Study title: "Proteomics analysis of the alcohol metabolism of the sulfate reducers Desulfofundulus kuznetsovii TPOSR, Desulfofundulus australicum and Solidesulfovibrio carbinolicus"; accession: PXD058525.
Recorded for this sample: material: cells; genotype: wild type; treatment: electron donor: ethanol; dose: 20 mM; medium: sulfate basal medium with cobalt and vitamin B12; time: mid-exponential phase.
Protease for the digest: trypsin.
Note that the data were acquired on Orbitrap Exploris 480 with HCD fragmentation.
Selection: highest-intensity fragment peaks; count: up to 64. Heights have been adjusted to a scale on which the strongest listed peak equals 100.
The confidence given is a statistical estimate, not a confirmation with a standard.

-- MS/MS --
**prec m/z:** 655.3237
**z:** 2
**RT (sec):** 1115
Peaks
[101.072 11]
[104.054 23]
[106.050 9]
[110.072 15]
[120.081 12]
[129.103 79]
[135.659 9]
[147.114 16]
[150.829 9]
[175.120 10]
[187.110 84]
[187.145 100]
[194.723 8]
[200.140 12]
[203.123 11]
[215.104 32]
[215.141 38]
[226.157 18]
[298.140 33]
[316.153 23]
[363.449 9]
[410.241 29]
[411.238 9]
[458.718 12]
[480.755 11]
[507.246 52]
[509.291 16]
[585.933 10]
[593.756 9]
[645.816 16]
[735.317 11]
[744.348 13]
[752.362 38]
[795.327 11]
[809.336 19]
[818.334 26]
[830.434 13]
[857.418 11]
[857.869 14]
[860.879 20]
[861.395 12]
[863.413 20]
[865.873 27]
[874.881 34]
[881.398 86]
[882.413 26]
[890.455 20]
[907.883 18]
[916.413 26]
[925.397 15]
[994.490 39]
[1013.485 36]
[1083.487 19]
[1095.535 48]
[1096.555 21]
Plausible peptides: {"DVTLENEYQAK": "secure, 99%"}
Modified residues: none
Precursor mass error: +10.0 ppm
Backbone bonds with an ion: 5 of 10
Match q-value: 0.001
Measured neutral mass: 1308.633 Da
Interpreted peaks: 147.114 (y1); 752.362 (y6); 881.398 (y7); 994.490 (y8); 1095.535 (y9); 215.104 (b2); 316.153 (b3); 129.103 (y1-H2O); 200.140 (y2-H2O); 298.140 (b3-H2O); 187.110 (a2); 101.072 (imm(Q))